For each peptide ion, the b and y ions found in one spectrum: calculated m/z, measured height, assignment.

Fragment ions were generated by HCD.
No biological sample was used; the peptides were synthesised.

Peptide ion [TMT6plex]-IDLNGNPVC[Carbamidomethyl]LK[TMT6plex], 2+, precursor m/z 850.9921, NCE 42
343.254 390 "b1"
376.276 420 "y1"
458.281 999 "b2"
489.360 170 "y2"
571.365 170 "b3"
649.390 260 "y3"
685.408 160 "b4"
742.430 130 "b5"
748.459 30 "y4"
845.512 230 "y5"
856.473 250 "b6"
953.525 30 "b7"
959.555 20 "y6"
1016.576 40 "y7"
1052.594 20 "b8"

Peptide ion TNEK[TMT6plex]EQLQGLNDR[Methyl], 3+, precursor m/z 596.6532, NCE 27
189.135 120 "y1"
216.098 180 "b2"
304.162 40 "y2"
345.140 80 "b3"
351.703 150 "b4^2+"
358.688 80 "y6^2+"
415.230 80 "y7^2+"
416.224 150 "b5^2+"
418.204 110 "y3"
479.259 20 "y8^2+"
480.253 350 "b6^2+"
531.289 90 "y4"
536.795 300 "b7^2+"
588.310 999 "y5"
600.825 130 "b8^2+"
629.335 60 "b9^2+"
702.398 90 "b4"
716.369 809 "y6"
722.409 150 "y10^2+"
786.931 150 "y11^2+"
829.453 480 "y7"
831.441 150 "b5"
957.511 80 "y8"
959.500 100 "b6"
1072.584 70 "b7"
1086.554 50 "y9"

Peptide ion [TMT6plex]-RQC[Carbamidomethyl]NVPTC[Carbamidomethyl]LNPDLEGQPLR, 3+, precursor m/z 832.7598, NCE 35
175.119 160 "y1"
257.669 20 "b2^2+"
288.203 10 "y2"
337.684 20 "b3^2+"
385.256 150 "y3"
386.271 40 "b1"
394.705 260 "b4^2+"
444.240 210 "b5^2+"
492.766 110 "b6^2+"
512.775 90 "y9^2+"
514.330 20 "b2"
543.290 130 "b7^2+"
570.336 350 "y5"
623.305 509 "b8^2+"
674.361 10 "b3"
679.847 180 "b9^2+"
699.378 180 "y6"
736.869 519 "b10^2+"
785.395 40 "b11^2+"
788.404 160 "b4"
812.462 569 "y7"
842.908 180 "b12^2+"
887.472 230 "b5"
899.451 20 "b13^2+"
927.489 200 "y8"
963.972 30 "b14^2+"
984.525 20 "b6"
992.483 30 "b15^2+"
1024.542 999 "y9"
1056.512 30 "b16^2+"
1085.572 70 "b7"
1138.585 390 "y10"
1245.603 60 "b8"
1251.669 110 "y11"
1358.687 30 "b9"
1411.700 50 "y12"
1472.730 100 "b10"
1512.748 40 "y13"
1609.800 80 "y14"

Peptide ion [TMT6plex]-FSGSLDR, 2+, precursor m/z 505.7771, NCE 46
175.119 999 "y1"
290.146 50 "y2"
377.239 80 "b1"
464.271 90 "b2"
521.292 140 "b3"
547.283 30 "y5"
608.324 210 "b4"
634.315 80 "y6"

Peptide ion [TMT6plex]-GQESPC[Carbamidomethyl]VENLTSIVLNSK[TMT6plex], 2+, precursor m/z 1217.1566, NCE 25
376.276 310 "y1"
415.250 160 "b2"
463.308 390 "y2"
544.293 819 "b3"
577.351 470 "y3"
631.325 999 "b4"
690.435 689 "y4"
789.503 759 "y5"
888.408 160 "b6"
902.587 200 "y6"
987.477 420 "b7"
1090.667 350 "y8"
1116.519 460 "b8"
1230.562 300 "b9"
1343.646 170 "b10"
1444.694 190 "b11"
1446.837 300 "y11"
1644.810 230 "b13"
1743.878 160 "b14"
1802.988 290 "y14"

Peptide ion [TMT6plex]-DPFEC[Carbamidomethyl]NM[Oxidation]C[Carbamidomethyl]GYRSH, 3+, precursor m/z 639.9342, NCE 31
156.077 999 "y1"
243.109 120 "y2"
310.151 50 "y5^2+"
345.197 370 "b1"
390.166 60 "y6^2+"
399.210 110 "y3"
442.250 210 "b2"
463.684 60 "y7^2+"
520.705 40 "y8^2+"
562.273 90 "y4"
589.318 400 "b3"
600.721 90 "y9^2+"
619.295 410 "y5"
718.361 440 "b4"
779.325 330 "y6"
838.347 30 "b11^2+"
878.392 120 "b5"
926.361 50 "y7"
992.435 90 "b6"
1040.404 50 "y8"

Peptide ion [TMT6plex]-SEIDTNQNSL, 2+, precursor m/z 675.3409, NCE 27
132.102 32 "y1"
219.134 397 "y2"
317.202 32 "b1"
333.177 270 "y3"
446.245 174 "b2"
461.235 79 "y4"
559.329 618 "b3"
575.278 32 "y5"
674.356 904 "b4"
775.404 745 "b5"
889.446 904 "b6"
1017.505 999 "b7"
1131.548 270 "b8"

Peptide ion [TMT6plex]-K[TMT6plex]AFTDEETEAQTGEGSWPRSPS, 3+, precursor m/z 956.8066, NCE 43
106.050 10 "y1"
203.103 130 "y2"
290.135 100 "y3"
294.218 70 "b1^2+"
329.736 80 "b2^2+"
403.270 130 "b3^2+"
446.236 30 "y4"
453.794 70 "b4^2+"
511.308 999 "b5^2+"
543.289 230 "y5"
575.829 310 "b6^2+"
587.428 180 "b1"
640.350 360 "b7^2+"
658.465 80 "b2"
690.874 190 "b8^2+"
729.368 60 "y6"
755.396 170 "b9^2+"
790.914 50 "b10^2+"
805.534 50 "b3"
816.400 30 "y7"
854.943 20 "b11^2+"
873.421 180 "y8"
1002.464 30 "y9"
1021.608 120 "b5"
1059.485 120 "y10"
1150.651 40 "b6"
1160.533 110 "y11"
1279.693 40 "b7"
1288.592 40 "y12"
1359.629 40 "y13"
1509.784 20 "b9"

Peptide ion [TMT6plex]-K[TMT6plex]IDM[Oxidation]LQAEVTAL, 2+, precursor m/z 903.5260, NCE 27
203.139 20 "y2"
304.187 40 "y3"
403.255 20 "y4"
587.428 20 "b1"
602.362 150 "b6^2+"
637.881 160 "b7^2+"
700.512 20 "b2"
702.402 839 "b8^2+"
751.936 999 "b9^2+"
802.460 669 "b10^2+"
815.539 90 "b3"
837.979 340 "b11^2+"
1075.659 20 "b5"
1203.717 30 "b6"
1274.754 20 "b7"
1403.797 30 "b8"
1502.865 20 "b9"

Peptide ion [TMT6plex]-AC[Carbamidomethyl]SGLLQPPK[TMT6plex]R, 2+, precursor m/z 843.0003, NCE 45
175.119 789 "y1"
301.207 631 "b1"
461.238 452 "b2"
532.377 63 "y2"
548.270 231 "b3"
605.291 820 "b4"
629.430 168 "y3"
718.376 999 "b5"
726.482 662 "y4"
831.460 442 "b6"
854.541 84 "y5"
959.518 368 "b7"
967.625 95 "y6"
1137.731 74 "y8"
1224.763 105 "y9"
1384.793 95 "y10"

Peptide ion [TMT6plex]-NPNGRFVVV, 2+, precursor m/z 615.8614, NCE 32
118.086 20 "y1"
217.155 210 "y2"
316.223 190 "y3"
344.213 999 "b1"
384.719 370 "b5^2+"
444.259 60 "y8^2+"
458.254 130 "b6^2+"
507.788 519 "b7^2+"
555.309 50 "b3"
557.322 789 "b8^2+"
790.457 30 "y7"
887.510 849 "y8"
1014.568 40 "b7"

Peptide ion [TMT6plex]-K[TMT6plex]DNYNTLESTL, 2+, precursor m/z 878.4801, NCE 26
233.150 40 "y2"
320.182 20 "y3"
449.224 10 "y4"
547.306 90 "b5^2+"
587.428 20 "b1"
597.830 290 "b6^2+"
654.372 360 "b7^2+"
702.455 100 "b2"
718.893 999 "b8^2+"
762.409 539 "b9^2+"
812.933 280 "b10^2+"
816.498 20 "b3"
979.561 20 "b4"
1054.505 10 "y9"
1093.604 40 "b5"
1194.652 40 "b6"
1307.736 40 "b7"
1436.779 40 "b8"
1523.811 10 "b9"

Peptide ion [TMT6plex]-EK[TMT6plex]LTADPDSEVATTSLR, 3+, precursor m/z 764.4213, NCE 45
175.119 599 "y1"
288.203 80 "y2"
358.739 150 "b2^2+"
359.213 280 "b1"
375.235 80 "y3"
415.281 140 "b3^2+"
465.805 200 "b4^2+"
476.283 90 "y4"
501.323 80 "b5^2+"
558.837 999 "b6^2+"
577.330 90 "y5"
607.363 20 "b7^2+"
648.367 160 "y6"
664.877 200 "b8^2+"
708.393 70 "b9^2+"
716.471 80 "b2"
747.436 170 "y7"
772.914 80 "b10^2+"
822.448 10 "b11^2+"
829.555 50 "b3"
876.479 50 "y8"
930.602 20 "b4"
963.511 310 "y9"
1001.640 20 "b5"
1078.537 50 "y10"
1116.667 80 "b6"
1175.590 290 "y11"